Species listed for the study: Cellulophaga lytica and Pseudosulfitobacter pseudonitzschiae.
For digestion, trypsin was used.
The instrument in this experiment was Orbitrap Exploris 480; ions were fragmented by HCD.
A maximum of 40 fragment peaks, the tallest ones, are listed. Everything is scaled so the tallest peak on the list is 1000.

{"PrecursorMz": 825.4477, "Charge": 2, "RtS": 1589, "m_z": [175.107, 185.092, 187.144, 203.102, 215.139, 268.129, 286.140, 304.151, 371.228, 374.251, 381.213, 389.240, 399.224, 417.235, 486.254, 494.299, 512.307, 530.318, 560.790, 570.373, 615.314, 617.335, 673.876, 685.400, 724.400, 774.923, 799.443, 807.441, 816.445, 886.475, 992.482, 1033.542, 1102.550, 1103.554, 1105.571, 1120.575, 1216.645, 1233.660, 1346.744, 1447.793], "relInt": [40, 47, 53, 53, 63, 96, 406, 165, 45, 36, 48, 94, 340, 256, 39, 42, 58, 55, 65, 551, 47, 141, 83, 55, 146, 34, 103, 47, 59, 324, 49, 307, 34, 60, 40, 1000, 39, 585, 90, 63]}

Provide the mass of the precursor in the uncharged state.
The value is 1648.881 Da, the product of (m/z − 1.00728) and 2.

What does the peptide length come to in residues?
Length: 15 residues.

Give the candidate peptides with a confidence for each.
TTTIISFSNDPVARK (confidence 0.99)

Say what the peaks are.
1120.575 [y10]; 1233.660 [y11]; 570.373 [y5]; 286.140 [b3-H2O]; 399.224 [b4-H2O]; 886.475 [y8]; 1033.542 [y9]; 417.235 [b4]; 304.151 [b3]; 724.400 [y13++]; 617.335 [y11++]; 799.443 [y7]; 389.240 [a4]; 1346.744 [y12]; 673.876 [y12++]; 560.790 [y10++]; 1447.793 [y13]; 215.139 [TI internal]; 1103.554 [y10-NH3]; 816.445 [p-H2O++]; 512.307 [b5-H2O]; 685.400 [y6]; 530.318 [b5]; 203.102 [b2]; 187.144 [TI-CO internal]; 185.092 [b2-H2O]; 175.107 [a2]; 374.251 [y3]; 774.923 [y14++]

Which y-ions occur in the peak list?
y3, y5, y6, y7, y8, y9, y10, y11, y12, y13 and y14.